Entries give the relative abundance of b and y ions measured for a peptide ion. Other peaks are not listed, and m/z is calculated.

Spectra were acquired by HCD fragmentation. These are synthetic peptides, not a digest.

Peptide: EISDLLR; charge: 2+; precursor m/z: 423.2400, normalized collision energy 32
175.119 = 25 <y1>
243.134 = 3 <b2>
258.661 = 1 <y4^2>
288.203 = 22 <y2>
302.177 = 1 <y5^2>
358.719 = 1 <y6^2>
401.287 = 55 <y3>
516.314 = 26 <y4>
603.346 = 100 <y5>
716.430 = 2 <y6>

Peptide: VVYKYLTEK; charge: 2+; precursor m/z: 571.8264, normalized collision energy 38
147.113 = 43 <y1>
199.144 = 47 <b2>
276.155 = 24 <y2>
377.203 = 60 <y3>
391.226 = 13 <y6^2>
472.758 = 10 <y7^2>
490.287 = 45 <y4>
522.292 = 8 <y8^2>
653.350 = 100 <y5>
781.445 = 57 <y6>
944.509 = 82 <y7>
1043.577 = 12 <y8>

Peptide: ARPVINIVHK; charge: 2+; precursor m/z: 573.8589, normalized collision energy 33
147.113 = 15 <y1>
228.146 = 17 <b2>
284.172 = 58 <y2>
326.200 = 6 <b6^2>
382.742 = 8 <b7^2>
383.240 = 11 <y3>
424.267 = 3 <b4>
432.277 = 2 <b8^2>
460.290 = 6 <y8^2>
496.324 = 1 <y4>
500.806 = 26 <b9^2>
537.351 = 5 <b5>
538.340 = 1 <y9^2>
610.367 = 2 <y5>
651.394 = 20 <b6>
723.451 = 2 <y6>
764.478 = 32 <b7>
863.546 = 100 <b8>
919.572 = 16 <y8>
1000.605 = 12 <b9>